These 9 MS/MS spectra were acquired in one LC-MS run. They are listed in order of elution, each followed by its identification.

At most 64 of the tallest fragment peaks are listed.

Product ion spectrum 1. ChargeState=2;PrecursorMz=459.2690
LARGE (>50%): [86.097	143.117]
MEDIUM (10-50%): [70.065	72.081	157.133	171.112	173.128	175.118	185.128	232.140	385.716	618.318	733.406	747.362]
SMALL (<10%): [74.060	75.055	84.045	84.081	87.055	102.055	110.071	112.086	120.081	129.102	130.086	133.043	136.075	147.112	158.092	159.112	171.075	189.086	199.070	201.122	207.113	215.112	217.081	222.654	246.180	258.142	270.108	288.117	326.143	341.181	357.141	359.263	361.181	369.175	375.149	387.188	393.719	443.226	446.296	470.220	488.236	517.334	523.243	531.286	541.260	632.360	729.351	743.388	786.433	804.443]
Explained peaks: immonium V 72.081; immonium T 74.060; immonium K-17 84.081; immonium L/I 86.097; y1-18 129.102; y1-17 130.086; y1 147.112; a2 157.133; b2 185.128; y2 246.180; int(ATD-18) 270.108; int(ATD) 288.117; y3 359.263; int(TDAS) 375.149; y8-18^2 393.719; y4 446.296; y5 517.334; b6-18 541.260; y6 632.360; y7 733.406; y8-18 786.433; y8 804.443
First choice: LATDASLVK
Match confidence: confident
Competing matches: -
Elemental formula: C40H72N10O14
Theoretical neutral mass: 916.5229 Da
Share of listed intensity explained: 44%
Measured neutral mass: 916.523 Da
Likely interfering peptide: GIESAVEGR (2+), giving b2 171.112; y1 175.118; y2 232.140; y3 361.181; b4 387.188; y5 531.286; y6 618.318; y7 747.362

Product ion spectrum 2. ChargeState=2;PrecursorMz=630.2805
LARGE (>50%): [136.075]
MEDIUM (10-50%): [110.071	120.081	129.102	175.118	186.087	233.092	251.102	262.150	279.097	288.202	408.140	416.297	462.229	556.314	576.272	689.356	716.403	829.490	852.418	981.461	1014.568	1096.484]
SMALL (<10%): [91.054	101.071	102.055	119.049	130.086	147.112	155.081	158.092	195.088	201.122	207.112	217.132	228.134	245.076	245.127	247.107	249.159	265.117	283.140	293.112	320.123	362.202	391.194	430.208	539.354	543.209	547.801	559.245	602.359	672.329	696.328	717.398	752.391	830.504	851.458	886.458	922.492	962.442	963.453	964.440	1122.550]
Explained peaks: immonium E 102.055; immonium Y 136.075; y1-17 158.092; y1 175.118; int(NA) 186.087; int(LN) 228.134; int(DE) 245.076; a2 251.102; y2 262.150; int(EY-28) 265.117; b2 279.097; int(EY) 293.112; y3 391.194; b3 408.140; y4 462.229; y5-17 559.245; y5 576.272; y6-17 672.329; y6 689.356; y7 852.418; y8-18 963.453; y8-17 964.440; y8 981.461; y9 1096.484
First choice: YDEYLNAESR
Match confidence: confident
Competing matches: -
Elemental formula: C54H78N14O21
Theoretical neutral mass: 1258.5466 Da
Share of listed intensity explained: 61%
Species: Mytilus edulis
Measured neutral mass: 1258.546 Da
Likely interfering peptide: FPGQLNADLRK (2+), giving y1 147.112; b2 245.127; y3 416.297; b4 430.208; y5 602.359; y6 716.403; y7 829.490; y9 1014.568

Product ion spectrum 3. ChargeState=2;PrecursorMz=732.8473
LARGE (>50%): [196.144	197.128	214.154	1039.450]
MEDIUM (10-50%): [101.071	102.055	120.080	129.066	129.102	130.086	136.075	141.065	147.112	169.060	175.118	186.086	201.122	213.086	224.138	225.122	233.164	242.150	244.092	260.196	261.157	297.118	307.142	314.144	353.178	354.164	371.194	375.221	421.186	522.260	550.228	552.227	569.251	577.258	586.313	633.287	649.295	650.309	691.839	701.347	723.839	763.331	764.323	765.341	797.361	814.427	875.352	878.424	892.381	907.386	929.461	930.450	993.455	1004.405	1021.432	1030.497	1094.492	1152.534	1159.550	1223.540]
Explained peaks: a1 101.071; immonium E 102.055; y1-18 129.102; y1-17 130.086; y1 147.112; a2 214.154; b2-18 224.138; b2-17 225.122; b2 242.150; y2 260.196; b3-18 353.178; b3-17 354.164; b3 371.194; y3 375.221; y4 522.260; b5-18 569.251; y5-64 586.313; y5-17 633.287; y5 650.309; y6-64 701.347; precursor-18^2 723.839; y6 765.341; b7-18 797.361; y7-64 814.427; y7 878.424; y8 993.455; y9-64 1030.497; y9 1094.492; y10 1223.540
First choice: QLETDLDQM[+15.9949]DIK
Match confidence: confident
Competing matches: -
Elemental formula: C60H101N15O25S
Theoretical neutral mass: 1463.6814 Da
Share of listed intensity explained: 48%
Species: Mytilus edulis
Measured neutral mass: 1463.680 Da

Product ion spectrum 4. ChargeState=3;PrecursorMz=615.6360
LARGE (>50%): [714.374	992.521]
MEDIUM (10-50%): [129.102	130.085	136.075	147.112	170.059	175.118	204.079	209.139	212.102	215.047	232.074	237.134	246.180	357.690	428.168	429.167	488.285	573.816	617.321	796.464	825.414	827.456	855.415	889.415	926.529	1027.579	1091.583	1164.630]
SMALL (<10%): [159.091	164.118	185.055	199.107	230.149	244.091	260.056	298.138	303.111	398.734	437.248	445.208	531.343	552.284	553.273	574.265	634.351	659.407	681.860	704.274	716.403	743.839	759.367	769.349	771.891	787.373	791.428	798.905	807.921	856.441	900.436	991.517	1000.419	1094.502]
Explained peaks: immonium Y 136.075; y1 175.118; a2 204.079; b2 232.074; int(PEA) 298.138; b3 303.111; y6^2 357.690; y4 488.285; y10-18^2 573.816; y5 617.321; y6 714.374; y13^2 771.891; y14-17^2 798.905; y7 827.456; y8 926.529; b9-18 1000.419; y9 1027.579; y10 1164.630
First choice: AC[+57.0215]AYTNHTVLPEALER
Match confidence: confident
Competing matches: -
Elemental formula: C79H125N23O26S
Theoretical neutral mass: 1843.8887 Da
Share of listed intensity explained: 42%
Species: Mytilus edulis
Measured neutral mass: 1843.886 Da

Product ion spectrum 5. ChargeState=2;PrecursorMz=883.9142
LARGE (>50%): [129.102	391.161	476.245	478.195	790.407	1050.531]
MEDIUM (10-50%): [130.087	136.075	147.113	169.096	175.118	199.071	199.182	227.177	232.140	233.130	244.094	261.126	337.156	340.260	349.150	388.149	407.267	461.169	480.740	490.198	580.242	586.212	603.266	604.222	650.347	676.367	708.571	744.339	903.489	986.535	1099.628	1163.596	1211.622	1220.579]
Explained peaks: y1-18 129.102; y1-17 130.087; y1 147.113; b2-18 199.071; int(SGNE) 388.149; y4 476.245; b6-18 586.212; b6 604.222; y6 676.367; y7 790.407; y8 903.489; y9 1050.531; y10 1163.596
First choice: DTSGNEIM[+15.9949]INSISNQK
Match confidence: probable
Competing matches: -
Elemental formula: C70H119N21O30S
Theoretical neutral mass: 1765.8152 Da
Share of listed intensity explained: 46%
Species: Mytilus edulis
Measured neutral mass: 1765.814 Da

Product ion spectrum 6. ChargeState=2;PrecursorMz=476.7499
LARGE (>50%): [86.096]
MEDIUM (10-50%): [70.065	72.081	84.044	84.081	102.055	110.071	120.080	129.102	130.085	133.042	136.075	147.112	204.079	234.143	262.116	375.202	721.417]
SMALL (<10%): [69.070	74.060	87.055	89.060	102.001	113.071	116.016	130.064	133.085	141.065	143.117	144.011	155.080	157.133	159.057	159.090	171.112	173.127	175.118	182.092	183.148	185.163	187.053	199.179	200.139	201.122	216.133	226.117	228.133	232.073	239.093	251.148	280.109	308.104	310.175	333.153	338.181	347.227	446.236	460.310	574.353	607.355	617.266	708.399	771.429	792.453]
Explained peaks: immonium K-17 84.081; immonium L/I 86.096; immonium N 87.055; immonium F 120.080; y1-18 129.102; y1-17 130.085; a1 133.042; y1 147.112; int(LS-28) 173.127; int(NL-28) 200.139; int(LS) 201.122; a2 204.079; y2-18 216.133; int(NL) 228.133; b2 232.073; y2 234.143; int(FN) 262.116; int(AFN) 333.153; y3 347.227; int(FNL) 375.202; int(AFNL) 446.236; y4 460.310; y5 574.353; y6 721.417; y7 792.453
First choice: C[+57.0215]AFNLLSK
Match confidence: confident
Competing matches: -
Elemental formula: C42H69N11O12S
Theoretical neutral mass: 951.4848 Da
Share of listed intensity explained: 59%
Species: Mytilus edulis
Measured neutral mass: 951.485 Da

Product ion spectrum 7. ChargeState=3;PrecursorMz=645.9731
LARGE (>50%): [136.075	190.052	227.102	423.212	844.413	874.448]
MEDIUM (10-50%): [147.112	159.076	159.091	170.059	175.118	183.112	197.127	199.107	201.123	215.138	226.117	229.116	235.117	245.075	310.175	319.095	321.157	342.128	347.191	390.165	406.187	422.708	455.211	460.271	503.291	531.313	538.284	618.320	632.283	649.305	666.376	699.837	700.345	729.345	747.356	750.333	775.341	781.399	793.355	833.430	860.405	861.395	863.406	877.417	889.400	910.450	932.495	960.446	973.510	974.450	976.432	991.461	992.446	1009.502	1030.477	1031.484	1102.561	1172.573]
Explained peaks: immonium Y 136.075; y1 175.118; int(PED) 342.128; y7^2 422.708; y4 503.291; y5 618.320; y6-18 729.345; y6 747.356; b8-18 775.341; b8 793.355; y7 844.413; y9 1030.477; y9 M+1 1031.484
First choice: TM[+15.9949]IGGPYGLGEPEDQSLR
Match confidence: probable
Competing matches: -
Elemental formula: C82H130N22O30S
Theoretical neutral mass: 1934.9044 Da
Share of listed intensity explained: 27%
Species: Mytilus edulis
Measured neutral mass: 1934.897 Da

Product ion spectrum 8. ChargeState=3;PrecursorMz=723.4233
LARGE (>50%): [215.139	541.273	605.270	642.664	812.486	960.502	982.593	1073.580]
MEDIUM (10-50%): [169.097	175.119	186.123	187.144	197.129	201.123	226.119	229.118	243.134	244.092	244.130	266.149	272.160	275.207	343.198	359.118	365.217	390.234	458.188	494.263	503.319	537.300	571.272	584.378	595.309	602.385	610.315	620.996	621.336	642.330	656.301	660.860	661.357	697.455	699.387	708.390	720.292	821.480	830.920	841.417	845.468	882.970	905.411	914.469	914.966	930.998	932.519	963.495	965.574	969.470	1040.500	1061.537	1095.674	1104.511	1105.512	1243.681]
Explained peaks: y2 275.207; int(LQT) 343.198; int(DDQ) 359.118; y3 390.234; int(DDQV) 458.188; y4 503.319; y9^2 537.300; b5 584.378; y5 602.385; b6 697.455; b7 812.486; y7 845.468; y8 960.502; b9-17 965.574; b9 982.593; y9 1073.580; b10 1095.674; y11 1243.681
First choice: KLQTIIDLGLLDDQVIDKK
Match confidence: confident
Competing matches: -
Elemental formula: C97H170N24O31
Theoretical neutral mass: 2167.2464 Da
Share of listed intensity explained: 36%
Species: Mytilus edulis
Measured neutral mass: 2167.248 Da

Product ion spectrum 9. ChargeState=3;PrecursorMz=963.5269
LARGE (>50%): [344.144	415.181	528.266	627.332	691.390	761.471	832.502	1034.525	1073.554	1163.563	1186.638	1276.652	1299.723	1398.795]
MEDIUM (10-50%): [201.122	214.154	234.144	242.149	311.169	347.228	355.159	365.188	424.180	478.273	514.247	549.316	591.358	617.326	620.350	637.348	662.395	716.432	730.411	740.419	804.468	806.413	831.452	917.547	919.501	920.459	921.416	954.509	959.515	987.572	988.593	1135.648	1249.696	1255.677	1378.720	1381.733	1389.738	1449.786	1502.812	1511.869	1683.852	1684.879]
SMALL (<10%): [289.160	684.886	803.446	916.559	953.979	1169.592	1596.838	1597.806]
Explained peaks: int(AVA) 242.149; y2 289.160; int(DID) 344.144; int(PEQ) 355.159; b3 365.188; int(DIDA) 415.181; b4 478.273; y4 549.316; b5 591.358; y5 620.350; b12^2 637.348; b6 662.395; b13-18^2 684.886; y6 691.390; b7 761.471; y7 806.413; b8 832.502; y8 919.501; y9 1034.525; y10 1163.563; b11 1186.638; b12-18 1255.677; y11 1276.652; y12 1389.738; y13 1502.812
First choice: LNHLLAVAPEQSIILLEDIDAAFLNR
Match confidence: probable
Competing matches: -
Elemental formula: C131H214N34O39
Theoretical neutral mass: 2887.5807 Da
Share of listed intensity explained: 49%
Species: Mytilus edulis
Measured neutral mass: 2887.559 Da

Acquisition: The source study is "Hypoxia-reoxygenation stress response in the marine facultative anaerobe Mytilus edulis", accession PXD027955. This sample is of Mytilus edulis origin. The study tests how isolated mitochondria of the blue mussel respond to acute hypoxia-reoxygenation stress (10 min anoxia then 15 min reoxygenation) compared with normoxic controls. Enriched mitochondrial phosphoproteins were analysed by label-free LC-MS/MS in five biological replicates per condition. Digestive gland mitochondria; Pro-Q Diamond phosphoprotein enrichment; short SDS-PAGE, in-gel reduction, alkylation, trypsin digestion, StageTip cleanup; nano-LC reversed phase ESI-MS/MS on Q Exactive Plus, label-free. Sample conditions: material: digestive gland mitochondria; extract: phosphoprotein enrichment; treatment: normoxic control. Digested with trypsin.